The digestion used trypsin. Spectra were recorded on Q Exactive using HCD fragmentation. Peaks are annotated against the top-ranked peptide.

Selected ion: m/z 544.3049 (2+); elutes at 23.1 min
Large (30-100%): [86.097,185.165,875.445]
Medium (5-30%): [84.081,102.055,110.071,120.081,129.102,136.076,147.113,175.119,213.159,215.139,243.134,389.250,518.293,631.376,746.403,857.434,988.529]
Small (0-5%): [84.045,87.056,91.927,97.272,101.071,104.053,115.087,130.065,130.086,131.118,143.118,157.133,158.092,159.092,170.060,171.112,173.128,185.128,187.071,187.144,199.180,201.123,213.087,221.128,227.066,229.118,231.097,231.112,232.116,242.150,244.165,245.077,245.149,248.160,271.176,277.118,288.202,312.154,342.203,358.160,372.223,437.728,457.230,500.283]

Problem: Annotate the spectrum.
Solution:
  175.12 y1
  288.20 y2
  389.25 y3
  518.29 y4
  631.38 y5
  746.40 y6
  875.45 y7
  988.53 y8
  213.16 b2
  342.20 b3
  457.23 b4
  158.09 y1-NH3
  271.18 y2-NH3
  372.22 y3-NH3
  500.28 y4-H2O
  857.43 y7-H2O
  185.17 a2
  187.14 internal TL-CO
  201.12 internal DI-CO
  213.09 internal ET-H2O
  215.14 internal TL
  227.07 internal ED-H2O
  229.12 internal DI
  231.10 internal ET
  243.13 internal LE
  245.08 internal ED
  358.16 internal LED
  84.05 immonium E-H2O
  86.10 immonium L/I
  102.06 immonium E

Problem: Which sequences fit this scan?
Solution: VLEDIETLR
Estimated confidence: 0.99
Runners-up: -

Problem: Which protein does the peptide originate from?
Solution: Cell shape-determining protein MreB (mreB, A3DBK0, Acetivibrio thermocellus), residues 322 to 330.

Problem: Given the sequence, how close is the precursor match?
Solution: Taking 544.3033 as the calculated m/z, the error equals +2.9 ppm.